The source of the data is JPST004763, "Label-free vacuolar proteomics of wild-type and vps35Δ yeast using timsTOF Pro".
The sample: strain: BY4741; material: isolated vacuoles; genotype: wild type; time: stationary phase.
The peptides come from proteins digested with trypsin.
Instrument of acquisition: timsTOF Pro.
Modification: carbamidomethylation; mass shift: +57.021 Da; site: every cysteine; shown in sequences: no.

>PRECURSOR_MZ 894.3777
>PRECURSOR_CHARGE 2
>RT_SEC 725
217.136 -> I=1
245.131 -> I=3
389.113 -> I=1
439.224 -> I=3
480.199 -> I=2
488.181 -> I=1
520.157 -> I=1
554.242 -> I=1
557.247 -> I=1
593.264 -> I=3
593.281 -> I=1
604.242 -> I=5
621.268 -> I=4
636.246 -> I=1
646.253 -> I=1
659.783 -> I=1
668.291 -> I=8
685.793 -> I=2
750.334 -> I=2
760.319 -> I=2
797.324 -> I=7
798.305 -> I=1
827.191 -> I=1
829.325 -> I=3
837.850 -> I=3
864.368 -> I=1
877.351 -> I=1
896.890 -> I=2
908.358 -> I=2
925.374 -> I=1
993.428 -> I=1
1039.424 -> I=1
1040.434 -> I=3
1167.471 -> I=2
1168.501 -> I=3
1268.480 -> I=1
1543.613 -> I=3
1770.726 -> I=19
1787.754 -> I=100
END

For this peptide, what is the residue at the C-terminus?
Lysine, i.e. K.

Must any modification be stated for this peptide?
The answer is no.

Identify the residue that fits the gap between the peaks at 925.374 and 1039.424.
The match is asparagine (N): gap 114.050, residue mass 114.043.

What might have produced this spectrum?
IMDNFQNQEGGDYEK (very high, 99%)

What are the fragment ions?
439.224 → y3
554.242 → y4
668.291 → y6
797.324 → y7
925.374 → y8
1039.424 → y9
1167.471 → y10
1543.613 → y13
837.850 → y14++
245.131 → b2
621.268 → b5
593.264 → y5-H2O
908.358 → y8-NH3
829.325 → y14-NH3++
604.242 → b5-NH3
217.136 → a2

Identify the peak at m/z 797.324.
m/z 797.324 is y7: the last 7 residues (EGGDYEK), charge 1+.

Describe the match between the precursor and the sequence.
Expected m/z 894.3807; deviation -3.3 ppm.